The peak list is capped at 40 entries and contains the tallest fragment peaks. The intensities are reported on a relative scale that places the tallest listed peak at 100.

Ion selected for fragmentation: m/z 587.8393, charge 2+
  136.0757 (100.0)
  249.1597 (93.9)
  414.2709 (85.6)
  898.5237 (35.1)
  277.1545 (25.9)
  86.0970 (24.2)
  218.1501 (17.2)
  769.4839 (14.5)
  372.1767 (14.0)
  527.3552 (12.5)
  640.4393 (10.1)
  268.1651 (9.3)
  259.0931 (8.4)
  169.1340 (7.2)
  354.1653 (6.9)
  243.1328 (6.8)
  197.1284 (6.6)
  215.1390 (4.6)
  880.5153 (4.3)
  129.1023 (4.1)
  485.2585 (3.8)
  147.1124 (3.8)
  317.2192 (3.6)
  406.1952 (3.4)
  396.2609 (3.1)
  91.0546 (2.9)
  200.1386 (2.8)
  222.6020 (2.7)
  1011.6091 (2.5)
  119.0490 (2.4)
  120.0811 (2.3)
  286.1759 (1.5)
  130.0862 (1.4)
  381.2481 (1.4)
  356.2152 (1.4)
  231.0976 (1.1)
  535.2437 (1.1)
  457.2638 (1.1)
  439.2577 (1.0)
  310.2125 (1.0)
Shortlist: {"YLEELLPVAK": "99%"}
Modifications: none | Calculated mass: 1173.6645 Da | Mass error: -0.4 ppm | Cleavages seen: 9 of 9 | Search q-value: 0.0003 | From protein: NADP-dependent oxidoreductase domain-containing protein (BJF96_g9469, A0A2J8DSQ4) | Protein's organism: Verticillium dahliae | Measured neutral mass: 1173.664 Da
Interpreted peaks: immonium L/I at 86.0970 | y1-H2O+ at 129.1023 | y1-NH3+ at 130.0862 | immonium Y at 136.0757 | y1+ at 147.1124 | int(PV-CO) at 169.1340 | int(PV) at 197.1284 | y2-H2O+ at 200.1386 | int(LE-CO) at 215.1390 | y2+ at 218.1501 | int(EE-CO) at 231.0976 | int(LE) at 243.1328 | a2+ at 249.1597 | int(EE) at 259.0931 | int(PVA) at 268.1651 | b2+ at 277.1545 | int(LPV) at 310.2125 | y3+ at 317.2192 | int(LEE-H2O) at 354.1653 | int(ELL) at 356.2152 | int(LEE) at 372.1767 | int(LPVA) at 381.2481 | y4-H2O+ at 396.2609 | b3+ at 406.1952 | y4+ at 414.2709 | int(LEEL) at 485.2585 | y5+ at 527.3552 | b4+ at 535.2437 | y6+ at 640.4393 | y7+ at 769.4839 | y8-H2O+ at 880.5153 | y8+ at 898.5237 | y9+ at 1011.6091

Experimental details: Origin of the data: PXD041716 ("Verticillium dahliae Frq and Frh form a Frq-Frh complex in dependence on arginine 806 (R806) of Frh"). The sample material stems from Verticillium dahliae JR2. The sample: strain: JR2; material: mycelium; medium: simulated xylem medium; time: 2 days; extract: GFP pull-down eluate. Proteins were proteolysed with trypsin. Data acquired on Q Exactive HF. Processing: isotope clusters collapsed and converted to charge 1; other peaks left as measured.